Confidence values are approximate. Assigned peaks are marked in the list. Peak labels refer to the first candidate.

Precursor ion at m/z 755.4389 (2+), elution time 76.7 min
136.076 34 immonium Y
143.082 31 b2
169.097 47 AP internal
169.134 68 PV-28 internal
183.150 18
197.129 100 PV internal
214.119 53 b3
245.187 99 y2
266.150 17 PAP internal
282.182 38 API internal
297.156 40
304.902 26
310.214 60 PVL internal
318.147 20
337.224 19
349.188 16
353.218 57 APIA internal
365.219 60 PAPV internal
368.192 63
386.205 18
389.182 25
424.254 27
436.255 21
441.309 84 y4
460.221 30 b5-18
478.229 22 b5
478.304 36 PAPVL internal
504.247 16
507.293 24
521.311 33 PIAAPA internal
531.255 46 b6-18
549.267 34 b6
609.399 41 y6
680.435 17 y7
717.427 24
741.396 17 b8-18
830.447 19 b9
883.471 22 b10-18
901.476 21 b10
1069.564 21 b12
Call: AAAYTAPIAAPAPVLL
Confidence: high
PTMs: none
Theoretical neutral mass: 1508.8603 Da
Error: +2.0 ppm
Bonds covered: 8 of 15
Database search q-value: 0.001
Neutral mass: 1508.863 Da
Order not shown by the fragments: Y4-T5, P7-A9, P11-A12, P13-V14

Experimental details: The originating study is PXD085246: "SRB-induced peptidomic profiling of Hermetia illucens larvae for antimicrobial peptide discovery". Sample species: Hermetia illucens. The sample: material: whole larvae; time: fifth-instar larvae, 24 h after challenge; treatment: untreated control; extract: 8 M urea lysate, ultrafiltration filtrate (peptides). Enzyme field: none; sample not digested. Spectra from Q Exactive HF-X, fragmentation method HCD.